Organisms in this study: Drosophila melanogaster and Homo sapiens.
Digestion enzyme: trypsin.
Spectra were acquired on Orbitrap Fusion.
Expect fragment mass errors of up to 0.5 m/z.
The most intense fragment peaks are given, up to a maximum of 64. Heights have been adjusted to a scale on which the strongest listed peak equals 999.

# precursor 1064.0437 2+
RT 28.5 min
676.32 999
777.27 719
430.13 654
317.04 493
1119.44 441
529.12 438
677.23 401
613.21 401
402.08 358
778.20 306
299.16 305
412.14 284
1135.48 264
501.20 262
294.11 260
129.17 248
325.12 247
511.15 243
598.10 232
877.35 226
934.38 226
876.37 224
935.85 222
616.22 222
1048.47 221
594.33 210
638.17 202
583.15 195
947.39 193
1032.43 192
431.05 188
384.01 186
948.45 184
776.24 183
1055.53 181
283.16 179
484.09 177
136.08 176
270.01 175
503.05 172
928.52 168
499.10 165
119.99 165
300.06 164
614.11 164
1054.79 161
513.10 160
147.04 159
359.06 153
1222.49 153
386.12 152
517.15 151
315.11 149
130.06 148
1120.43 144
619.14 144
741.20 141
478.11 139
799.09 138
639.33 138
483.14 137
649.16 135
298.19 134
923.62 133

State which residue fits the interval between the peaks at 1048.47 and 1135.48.
Between the peaks lies a gap of 87.01, matching serine (S), for which the residue mass is 87.03.

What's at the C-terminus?
Residue: lysine (K).

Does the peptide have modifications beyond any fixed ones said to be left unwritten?
None.

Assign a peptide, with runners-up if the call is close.
DSGGLVSTSTSSTAVTPTAIFK
Conf.: 99%

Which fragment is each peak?
  119.99 Imm-F
  147.04 y1
  294.11 y2
  317.04 b4
  402.08 a5
  412.14 b5-H2O
  430.13 b5
  431.05 b5 M+1
  478.11 y4
  501.20 a6
  511.15 b6-H2O
  529.12 b6
  598.10 b7-H2O
  616.22 b7
  676.32 y6
  677.23 y6 M+1
  776.24 a9
  777.27 y7
  778.20 y7 M+1
  876.37 y8
  877.35 a10
  934.38 y19^2
  947.39 y9
  1048.47 y10
  1054.79 precursor-H2O^2
  1135.48 y11
  1222.49 y12